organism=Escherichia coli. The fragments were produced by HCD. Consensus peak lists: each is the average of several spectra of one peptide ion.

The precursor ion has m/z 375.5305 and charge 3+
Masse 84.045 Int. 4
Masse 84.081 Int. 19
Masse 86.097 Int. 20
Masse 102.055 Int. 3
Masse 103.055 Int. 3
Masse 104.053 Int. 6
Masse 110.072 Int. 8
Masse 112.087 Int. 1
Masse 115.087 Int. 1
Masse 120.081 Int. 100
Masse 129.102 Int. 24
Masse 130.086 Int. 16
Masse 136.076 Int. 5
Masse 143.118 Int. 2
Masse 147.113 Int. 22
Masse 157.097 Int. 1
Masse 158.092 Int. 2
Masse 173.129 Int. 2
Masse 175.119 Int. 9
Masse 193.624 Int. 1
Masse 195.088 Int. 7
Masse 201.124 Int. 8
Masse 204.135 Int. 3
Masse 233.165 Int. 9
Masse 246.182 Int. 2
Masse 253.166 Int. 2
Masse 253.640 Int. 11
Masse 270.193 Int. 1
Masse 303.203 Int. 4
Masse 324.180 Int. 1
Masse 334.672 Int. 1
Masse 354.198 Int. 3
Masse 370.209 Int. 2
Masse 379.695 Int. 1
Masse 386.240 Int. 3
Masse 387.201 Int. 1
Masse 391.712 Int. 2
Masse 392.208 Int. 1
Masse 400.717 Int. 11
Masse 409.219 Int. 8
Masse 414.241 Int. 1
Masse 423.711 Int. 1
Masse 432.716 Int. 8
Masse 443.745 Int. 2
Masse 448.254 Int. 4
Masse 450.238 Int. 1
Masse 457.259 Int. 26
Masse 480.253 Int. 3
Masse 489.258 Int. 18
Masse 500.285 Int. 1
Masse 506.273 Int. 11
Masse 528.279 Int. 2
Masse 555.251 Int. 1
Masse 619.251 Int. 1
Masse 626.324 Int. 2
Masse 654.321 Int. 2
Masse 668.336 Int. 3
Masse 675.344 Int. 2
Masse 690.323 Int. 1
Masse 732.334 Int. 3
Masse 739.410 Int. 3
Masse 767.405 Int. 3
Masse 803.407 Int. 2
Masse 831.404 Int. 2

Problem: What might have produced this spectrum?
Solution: FLREEM[Oxidation]GVK - 99%

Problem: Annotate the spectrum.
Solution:
m/z 120.081: immonium F
m/z 457.259: y8-CH4SO++
m/z 129.102: y1-H2O
m/z 147.113: y1
m/z 86.097: immonium L/I
m/z 84.081: immonium K-NH3
m/z 489.258: y8++
m/z 130.086: y1-NH3
m/z 400.717: y7-CH4SO++
m/z 233.165: a2
m/z 432.716: y7++
m/z 104.053: immonium M
m/z 303.203: y3
m/z 84.045: immonium E-H2O
m/z 354.198: parent-CH4SO+++
m/z 102.055: immonium E
m/z 480.253: y8-H2O++
m/z 386.240: y4-CH4SO
m/z 528.279: internal LREE
m/z 675.344: b5
m/z 246.182: y2
m/z 423.711: y7-H2O++
m/z 450.238: y4
m/z 112.087: immonium R-NH3
m/z 157.097: internal GV
m/z 270.193: internal LR

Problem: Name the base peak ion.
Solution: The signal at m/z 120.081 corresponds to immonium F, namely the immonium ion of phenylalanine.